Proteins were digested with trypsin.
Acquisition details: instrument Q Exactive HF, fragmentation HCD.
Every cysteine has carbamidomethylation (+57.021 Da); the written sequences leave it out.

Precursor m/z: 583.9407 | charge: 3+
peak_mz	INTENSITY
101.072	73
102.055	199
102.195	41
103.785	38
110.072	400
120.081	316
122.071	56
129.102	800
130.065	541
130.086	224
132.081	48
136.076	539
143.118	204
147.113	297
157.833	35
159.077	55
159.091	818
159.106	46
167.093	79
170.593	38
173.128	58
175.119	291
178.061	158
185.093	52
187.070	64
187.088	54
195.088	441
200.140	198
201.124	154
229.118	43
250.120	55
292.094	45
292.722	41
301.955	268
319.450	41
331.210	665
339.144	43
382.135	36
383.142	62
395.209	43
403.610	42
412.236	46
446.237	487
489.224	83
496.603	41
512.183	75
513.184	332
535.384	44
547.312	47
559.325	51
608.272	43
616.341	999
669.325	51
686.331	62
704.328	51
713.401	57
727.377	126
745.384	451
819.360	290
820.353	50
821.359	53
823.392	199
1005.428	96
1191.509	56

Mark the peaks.
* 175.119 = y1 +R
* 331.210 = y3 +GV
* 446.237 = y4 +D
* 559.325 = y5 +I
* 616.341 = y6 +G
* 745.384 = y7 +E
* 200.140 = b2 +AK
* 704.328 = b6
* 819.360 = b7 +D
* 1005.428 = b8 +W
* 1191.509 = b10 +EG
* 727.377 = y7-H2O
* 159.077 = EG-CO internal
* 187.070 = EG internal
* 201.124 = VE-CO internal
* 229.118 = VE internal
* 102.055 = Imm-E
* 159.091 = Imm-W

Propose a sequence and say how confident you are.
AKVEEM[Oxidation]DWEGIDGVR (almost certain)

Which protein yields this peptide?
Protein transport protein SEC23 F (SEC23F, Q8VXX0), residues 8 to 22 (not unique: other genes encoding it, 2).

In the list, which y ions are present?
y1, y3, y4, y5, y6 and y7.

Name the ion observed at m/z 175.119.
Ion: y1. m/z: 175.119. Corresponds to the last residue (R), charge 1+.

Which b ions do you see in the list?
b2, b6, b7, b8 and b10.